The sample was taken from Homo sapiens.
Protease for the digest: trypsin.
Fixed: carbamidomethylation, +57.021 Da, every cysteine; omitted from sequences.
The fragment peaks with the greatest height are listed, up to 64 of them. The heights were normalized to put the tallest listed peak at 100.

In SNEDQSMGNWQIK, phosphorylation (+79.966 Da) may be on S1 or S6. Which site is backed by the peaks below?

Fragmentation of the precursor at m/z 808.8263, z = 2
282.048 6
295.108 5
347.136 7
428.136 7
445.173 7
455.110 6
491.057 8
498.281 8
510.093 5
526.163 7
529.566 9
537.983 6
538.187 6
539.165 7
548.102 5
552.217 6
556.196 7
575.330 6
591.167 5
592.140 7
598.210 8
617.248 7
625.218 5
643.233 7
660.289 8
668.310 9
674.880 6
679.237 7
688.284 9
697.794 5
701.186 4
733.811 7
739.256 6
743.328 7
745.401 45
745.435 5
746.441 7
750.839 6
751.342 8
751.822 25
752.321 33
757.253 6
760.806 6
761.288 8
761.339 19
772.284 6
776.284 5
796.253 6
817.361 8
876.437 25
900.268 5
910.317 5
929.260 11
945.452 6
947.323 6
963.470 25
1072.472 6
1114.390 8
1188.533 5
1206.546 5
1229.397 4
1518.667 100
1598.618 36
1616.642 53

S1 fits b(2) at 282.048, y(11)(2+) at 668.310 and y(8) at 963.470; the alternative, S6, fails to. Answer: S1 (S[+79.9663]NEDQSMGNWQIK).

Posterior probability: 0.99
Annotated peaks: 1616.642 [precursor] | 745.401 [y(6)] | 963.470 [y(8)] | 876.437 [y(7)] | 929.260 [b(8)] | 668.310 [y(11)(2+)] | 428.136 [b(4)-H3PO4] | 556.196 [b(5)-H3PO4] | 347.136 [int(QSM)] | 643.233 [b(6)-H3PO4] | 282.048 [b(2)] | 945.452 [y(8)-H2O] | 1188.533 [y(10)-H2O] | 1206.546 [y(10)] | 1229.397 [b(10)]